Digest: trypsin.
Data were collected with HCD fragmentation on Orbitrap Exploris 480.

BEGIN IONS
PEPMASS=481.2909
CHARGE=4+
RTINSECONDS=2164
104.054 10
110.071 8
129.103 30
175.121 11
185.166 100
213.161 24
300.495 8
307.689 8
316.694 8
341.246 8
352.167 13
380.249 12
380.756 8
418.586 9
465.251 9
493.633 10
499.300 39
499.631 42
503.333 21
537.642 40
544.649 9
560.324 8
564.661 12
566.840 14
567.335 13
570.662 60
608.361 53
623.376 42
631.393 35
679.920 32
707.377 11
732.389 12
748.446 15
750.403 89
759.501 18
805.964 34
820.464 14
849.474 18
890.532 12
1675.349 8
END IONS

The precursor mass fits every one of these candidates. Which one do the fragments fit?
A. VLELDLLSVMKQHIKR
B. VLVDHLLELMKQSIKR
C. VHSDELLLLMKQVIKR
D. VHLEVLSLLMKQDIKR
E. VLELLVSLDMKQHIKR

Best fit: B

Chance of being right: 0.99
Ion assignments: 104.054 -> imm(M); 110.071 -> imm(H); 175.121 -> y1; 185.166 -> a2; 213.161 -> b2; 307.689 -> y5-NH3^2; 352.167 -> internal VDH; 380.249 -> y6^2; 465.251 -> internal LVDH; 499.300 -> y12^3; 499.631 -> y12^3 iso1; 503.333 -> y4; 537.642 -> y13^3; 566.840 -> y9^2; 570.662 -> y14^3; 608.361 -> y15^3; 623.376 -> y10^2; 631.393 -> y5; 679.920 -> y11^2; 748.446 -> y12^2; 805.964 -> y13^2; 890.532 -> y7